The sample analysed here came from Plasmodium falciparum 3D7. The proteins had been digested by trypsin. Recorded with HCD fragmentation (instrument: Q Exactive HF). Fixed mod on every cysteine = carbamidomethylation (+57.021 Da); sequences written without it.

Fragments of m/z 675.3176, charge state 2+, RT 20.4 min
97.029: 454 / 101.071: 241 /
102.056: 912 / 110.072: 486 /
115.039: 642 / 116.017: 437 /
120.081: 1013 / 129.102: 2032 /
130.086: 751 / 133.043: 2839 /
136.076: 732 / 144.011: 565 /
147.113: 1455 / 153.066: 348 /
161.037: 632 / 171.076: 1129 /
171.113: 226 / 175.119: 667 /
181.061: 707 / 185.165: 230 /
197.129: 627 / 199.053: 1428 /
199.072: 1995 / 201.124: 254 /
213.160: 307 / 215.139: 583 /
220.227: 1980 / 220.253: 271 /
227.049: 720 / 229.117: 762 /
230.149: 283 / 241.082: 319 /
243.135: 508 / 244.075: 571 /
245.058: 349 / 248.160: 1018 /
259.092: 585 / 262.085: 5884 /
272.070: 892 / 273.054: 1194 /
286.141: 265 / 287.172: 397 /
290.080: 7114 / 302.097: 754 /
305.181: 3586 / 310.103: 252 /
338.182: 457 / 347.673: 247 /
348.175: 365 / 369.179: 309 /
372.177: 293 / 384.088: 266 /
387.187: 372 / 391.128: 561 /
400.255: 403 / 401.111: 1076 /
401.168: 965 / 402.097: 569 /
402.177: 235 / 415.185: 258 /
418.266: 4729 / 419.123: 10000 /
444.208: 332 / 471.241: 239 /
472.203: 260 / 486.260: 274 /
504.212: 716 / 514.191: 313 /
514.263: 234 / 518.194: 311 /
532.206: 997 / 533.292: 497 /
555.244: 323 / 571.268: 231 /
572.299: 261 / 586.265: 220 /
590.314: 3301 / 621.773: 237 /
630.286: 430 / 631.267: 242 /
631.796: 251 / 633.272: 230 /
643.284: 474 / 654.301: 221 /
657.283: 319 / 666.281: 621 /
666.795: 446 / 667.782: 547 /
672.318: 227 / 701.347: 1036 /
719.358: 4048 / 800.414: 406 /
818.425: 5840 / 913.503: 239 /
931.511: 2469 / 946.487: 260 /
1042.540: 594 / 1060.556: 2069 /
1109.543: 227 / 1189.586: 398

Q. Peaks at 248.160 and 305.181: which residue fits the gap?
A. The gap amounts to 57.021; the matching residue is glycine (G) at residue mass 57.021.

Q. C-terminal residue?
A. It is lysine (K).

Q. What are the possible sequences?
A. CEEIVEGDIGTK - firm

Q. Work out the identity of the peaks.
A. 102.056 imm(E), 129.102 y1-H2O, 130.086 y1-NH3, 133.043 a1, 147.113 y1, 171.113 internal IG, 185.165 internal IV-CO, 201.124 internal VE-CO, 213.160 internal IV, 215.139 internal EI-CO, 229.117 internal VE, 230.149 y2-H2O, 241.082 internal EE-H2O, 243.135 internal EI, 248.160 y2, 259.092 internal EE, 262.085 a2, 272.070 b2-H2O, 286.141 internal VEG, 287.172 y3-H2O, 290.080 b2, 302.097 internal EGD, 305.181 y3, 372.177 internal EEI, 387.187 internal DIGT, 391.128 a3, 400.255 y4-H2O, 401.111 b3-H2O, 401.168 internal VEGD, 415.185 internal EGDI, 418.266 y4, 419.123 b3, 471.241 internal EEIV, 504.212 a4, 514.191 b4-H2O, 532.206 b4, 533.292 y5, 572.299 y6-H2O, 590.314 y6, 701.347 y7-H2O, 719.358 y7, 800.414 y8-H2O, 818.425 y8, 913.503 y9-H2O, 931.511 y9, 1042.540 y10-H2O, 1060.556 y10, 1189.586 y11

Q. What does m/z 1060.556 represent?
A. The peak at m/z 1060.556 is the ion y10, which here means the last 10 residues (EIVEGDIGTK), charge 1+.

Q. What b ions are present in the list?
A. b2, b3 and b4.

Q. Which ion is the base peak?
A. The peak at m/z 419.123 belongs to b3, i.e. the first 3 residues (CEE), charge 1+.